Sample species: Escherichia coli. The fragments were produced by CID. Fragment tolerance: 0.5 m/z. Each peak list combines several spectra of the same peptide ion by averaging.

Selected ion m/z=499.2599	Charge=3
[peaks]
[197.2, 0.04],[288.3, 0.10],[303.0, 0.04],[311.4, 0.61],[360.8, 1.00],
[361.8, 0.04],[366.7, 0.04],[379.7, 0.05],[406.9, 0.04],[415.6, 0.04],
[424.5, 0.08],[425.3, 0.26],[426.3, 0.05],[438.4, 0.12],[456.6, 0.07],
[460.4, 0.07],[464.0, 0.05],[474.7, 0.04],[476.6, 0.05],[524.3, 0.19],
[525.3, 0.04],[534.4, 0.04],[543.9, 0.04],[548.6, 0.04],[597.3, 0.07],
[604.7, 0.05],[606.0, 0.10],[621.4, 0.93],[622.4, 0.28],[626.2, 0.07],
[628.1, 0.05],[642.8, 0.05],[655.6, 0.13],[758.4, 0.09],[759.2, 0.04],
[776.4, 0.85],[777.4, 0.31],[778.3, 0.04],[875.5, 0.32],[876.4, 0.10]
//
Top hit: ERPDYDVPVHLR
Match confidence: firm
Not ruled out: none in contention
PTMs: none
Elemental formula: C66H102N20O20
Matched intensity: 82%
Order taken from the database: E1-R2, P3-D6, L11-R12
Assigned peaks: 360.8 (y6^2+); 621.4 (y5); 776.4 (b6); 311.4 (y5^2+); 875.5 (b7); 777.4 (b6 M+1); 622.4 (y5 M+1); 425.3 (y3); 524.3 (y4); 438.4 (b7^2+); 876.4 (b7 M+1); 288.3 (y2); 606.0 (y10^2+); 758.4 (b6-H2O); 426.3 (y3 M+1); 379.7 (b6-H2O^2+); 525.3 (y4 M+1)